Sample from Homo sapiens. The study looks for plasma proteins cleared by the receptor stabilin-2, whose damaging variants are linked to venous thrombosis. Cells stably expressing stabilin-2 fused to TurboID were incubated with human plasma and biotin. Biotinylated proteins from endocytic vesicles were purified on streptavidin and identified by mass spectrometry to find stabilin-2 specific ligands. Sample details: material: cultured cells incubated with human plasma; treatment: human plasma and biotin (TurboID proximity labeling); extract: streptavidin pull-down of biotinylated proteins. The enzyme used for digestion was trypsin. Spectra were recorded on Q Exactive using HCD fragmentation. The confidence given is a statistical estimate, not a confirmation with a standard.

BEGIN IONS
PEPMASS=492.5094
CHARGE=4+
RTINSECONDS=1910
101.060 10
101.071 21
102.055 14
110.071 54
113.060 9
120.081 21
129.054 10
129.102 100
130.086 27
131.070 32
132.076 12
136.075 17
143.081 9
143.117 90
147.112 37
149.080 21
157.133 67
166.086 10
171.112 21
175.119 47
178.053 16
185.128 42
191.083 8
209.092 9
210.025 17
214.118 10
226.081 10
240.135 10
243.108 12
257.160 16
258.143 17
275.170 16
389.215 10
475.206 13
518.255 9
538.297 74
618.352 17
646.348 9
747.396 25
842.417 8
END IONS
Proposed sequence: IAVNQHMREEIKENQK
Confidence: 0.90
PTMs: none
Cleavages seen: 7 of 15
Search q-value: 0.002
Peak annotations: imm. Q 101.071, imm. E 102.055, imm. H 110.071, y1-H2O+ 129.102, y1-NH3+ 130.086, y1+ 147.112, a2+ 157.133, b2+ 185.128, y2-H2O+ 257.160, y2-NH3+ 258.143, y2+ 275.170, y3+ 389.215, y4+ 518.255, y5+ 646.348, y13++ 842.417